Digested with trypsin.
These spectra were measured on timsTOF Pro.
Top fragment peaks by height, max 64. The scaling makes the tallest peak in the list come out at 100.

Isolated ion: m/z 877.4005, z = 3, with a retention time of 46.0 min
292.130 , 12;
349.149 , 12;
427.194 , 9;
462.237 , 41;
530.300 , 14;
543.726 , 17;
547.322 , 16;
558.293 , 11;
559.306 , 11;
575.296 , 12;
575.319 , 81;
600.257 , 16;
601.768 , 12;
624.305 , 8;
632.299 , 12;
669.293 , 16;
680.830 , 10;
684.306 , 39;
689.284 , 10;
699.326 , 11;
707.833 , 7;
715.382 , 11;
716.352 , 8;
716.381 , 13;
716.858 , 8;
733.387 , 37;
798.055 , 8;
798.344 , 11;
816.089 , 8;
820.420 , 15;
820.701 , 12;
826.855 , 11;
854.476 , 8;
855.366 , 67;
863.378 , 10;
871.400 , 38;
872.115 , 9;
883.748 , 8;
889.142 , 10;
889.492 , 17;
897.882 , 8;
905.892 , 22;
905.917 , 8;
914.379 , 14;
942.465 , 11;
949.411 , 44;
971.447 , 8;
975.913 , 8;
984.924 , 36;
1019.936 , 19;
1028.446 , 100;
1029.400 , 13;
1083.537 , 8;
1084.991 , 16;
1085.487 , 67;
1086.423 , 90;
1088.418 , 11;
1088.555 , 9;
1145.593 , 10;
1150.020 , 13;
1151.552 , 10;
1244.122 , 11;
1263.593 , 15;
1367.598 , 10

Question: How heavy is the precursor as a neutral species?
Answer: Mass (neutral) 2629.180 Da, computed as (m/z − 1.00728) × 3.

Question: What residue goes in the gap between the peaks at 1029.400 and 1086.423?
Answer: Difference 57.023, in line with glycine (G) (residue mass 57.021).

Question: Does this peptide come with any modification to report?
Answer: No modifications to list.

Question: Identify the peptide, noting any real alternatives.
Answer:
1. LGYQISASTGGGGNPAIGDNMSTHTSH (confidence 0.99)

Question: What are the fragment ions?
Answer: 292.13 -> internal YQ; 349.15 -> internal GYQ; 427.19 -> internal STHT; 462.24 -> b(4); 547.32 -> a(5); 558.29 -> b(5)-NH3; 575.32 -> b(5); 600.26 -> y(11)^2+; 669.29 -> y(6); 684.31 -> y(13)^2+; 715.38 -> b(7)-H2O; 716.35 -> b(7)-NH3; 733.39 -> b(7); 798.34 -> y(16)^2+; 820.42 -> b(8); 820.70 -> y(25)^3+; 826.86 -> y(17)^2+; 855.37 -> y(18)^2+; 871.40 -> parent-H2O^3+; 905.89 -> y(19)^2+; 914.38 -> y(8); 949.41 -> y(20)^2+; 975.91 -> y(21)-H2O^2+; 984.92 -> y(21)^2+; 1019.94 -> y(22)-NH3^2+; 1028.45 -> y(22)^2+; 1029.40 -> y(9); 1084.99 -> y(23)^2+; 1086.42 -> y(10); 1263.59 -> b(14); 1367.60 -> y(13)